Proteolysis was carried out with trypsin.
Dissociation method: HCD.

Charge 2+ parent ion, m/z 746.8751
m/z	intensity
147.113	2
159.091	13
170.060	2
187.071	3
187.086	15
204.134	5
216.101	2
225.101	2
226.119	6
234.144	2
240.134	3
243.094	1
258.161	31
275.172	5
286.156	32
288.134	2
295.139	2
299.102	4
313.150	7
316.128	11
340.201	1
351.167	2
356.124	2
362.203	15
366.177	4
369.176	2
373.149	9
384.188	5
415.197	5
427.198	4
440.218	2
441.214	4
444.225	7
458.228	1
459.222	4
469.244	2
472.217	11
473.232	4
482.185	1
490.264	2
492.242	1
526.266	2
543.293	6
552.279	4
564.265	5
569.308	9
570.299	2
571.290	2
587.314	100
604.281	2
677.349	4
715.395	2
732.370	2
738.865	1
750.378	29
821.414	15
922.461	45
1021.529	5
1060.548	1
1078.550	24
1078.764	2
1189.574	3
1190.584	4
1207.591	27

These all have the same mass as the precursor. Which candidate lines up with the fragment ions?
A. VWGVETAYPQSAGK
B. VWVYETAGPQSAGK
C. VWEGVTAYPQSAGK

The answer is VWEGVTAYPQSAGK, option C. Counting the matched b and y ions gives 13 for A, 9 for B and 16 for C.

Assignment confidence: 0.99
Matched peaks: 147.11 -> y1, 159.09 -> Imm-W, 187.07 -> int(EG), 204.13 -> y2, 226.12 -> int(PQ), 258.16 -> a2, 275.17 -> y3, 286.16 -> b2, 288.13 -> int(WE-CO), 295.14 -> int(PQS-H2O), 313.15 -> int(PQS), 316.13 -> int(WE), 362.20 -> y4, 373.15 -> int(WEG), 384.19 -> int(PQSA), 415.20 -> b3, 444.23 -> a4, 472.22 -> b4, 473.23 -> y5-NH3, 490.26 -> y5, 543.29 -> a5, 569.31 -> y6-H2O, 571.29 -> b5, 587.31 -> y6, 732.37 -> y7-H2O, 750.38 -> y7, 821.41 -> y8, 922.46 -> y9, 1021.53 -> y10, 1060.55 -> y11-H2O, 1078.55 -> y11, 1189.57 -> y12-H2O, 1190.58 -> y12-H2O M+1, 1207.59 -> y12